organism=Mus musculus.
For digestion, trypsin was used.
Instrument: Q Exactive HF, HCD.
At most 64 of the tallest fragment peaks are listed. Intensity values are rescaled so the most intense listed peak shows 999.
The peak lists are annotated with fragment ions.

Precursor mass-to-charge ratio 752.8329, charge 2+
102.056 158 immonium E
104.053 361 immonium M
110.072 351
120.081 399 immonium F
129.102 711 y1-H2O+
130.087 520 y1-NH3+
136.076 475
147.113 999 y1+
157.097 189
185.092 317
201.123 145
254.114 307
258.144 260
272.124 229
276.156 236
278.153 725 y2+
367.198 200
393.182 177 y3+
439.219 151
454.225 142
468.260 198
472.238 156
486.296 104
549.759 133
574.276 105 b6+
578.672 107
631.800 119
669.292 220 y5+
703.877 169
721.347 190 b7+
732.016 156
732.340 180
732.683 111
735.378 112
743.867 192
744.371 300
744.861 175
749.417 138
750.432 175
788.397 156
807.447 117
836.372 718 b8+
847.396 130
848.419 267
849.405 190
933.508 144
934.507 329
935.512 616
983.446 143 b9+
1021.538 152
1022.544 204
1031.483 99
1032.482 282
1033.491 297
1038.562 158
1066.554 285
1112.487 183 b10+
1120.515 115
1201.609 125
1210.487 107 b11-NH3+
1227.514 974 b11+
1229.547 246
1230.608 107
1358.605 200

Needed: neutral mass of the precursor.
Multiplying (m/z − 1.00728) by 2 gives a neutral mass of 1503.651 Da.

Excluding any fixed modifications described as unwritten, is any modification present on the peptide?
Yes, the peptide has deamidation on N11.

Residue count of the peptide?
Residues: 13.

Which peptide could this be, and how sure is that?
RMAGSAFDFEN(+0.98)MK (confidence 0.99)

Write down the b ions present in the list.
b6, b7, b8, b9, b10 and b11.

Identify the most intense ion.
That's y1+ at m/z 147.113, in other words the last residue (K), charge 1+.